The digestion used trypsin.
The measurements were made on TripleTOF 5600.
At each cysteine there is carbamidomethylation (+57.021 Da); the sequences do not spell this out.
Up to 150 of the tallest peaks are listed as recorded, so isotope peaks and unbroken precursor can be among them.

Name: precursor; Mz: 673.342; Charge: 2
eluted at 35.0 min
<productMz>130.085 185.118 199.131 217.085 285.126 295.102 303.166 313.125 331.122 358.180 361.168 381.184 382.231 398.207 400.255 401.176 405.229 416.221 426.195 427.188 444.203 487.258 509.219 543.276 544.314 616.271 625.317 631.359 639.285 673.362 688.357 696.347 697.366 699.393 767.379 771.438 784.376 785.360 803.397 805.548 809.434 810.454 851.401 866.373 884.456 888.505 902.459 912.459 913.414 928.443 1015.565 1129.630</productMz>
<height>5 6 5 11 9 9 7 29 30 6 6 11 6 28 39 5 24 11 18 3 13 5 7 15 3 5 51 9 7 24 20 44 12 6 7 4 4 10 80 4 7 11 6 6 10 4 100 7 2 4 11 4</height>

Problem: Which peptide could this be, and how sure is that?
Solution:
* ESNIVDGSGSPGVK | 99%

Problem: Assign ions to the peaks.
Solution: 130.085 -> y1-NH3; 217.085 -> b2; 331.122 -> b3; 400.255 -> y4; 426.195 -> b4-H2O; 427.188 -> b4-NH3; 444.203 -> b4; 543.276 -> b5; 544.314 -> y6; 688.357 -> y8; 803.397 -> y9; 884.456 -> y10-H2O; 902.459 -> y10

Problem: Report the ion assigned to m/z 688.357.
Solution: m/z 688.357 is identified as y8, representing the last 8 residues (GSGSPGVK), charge 1+.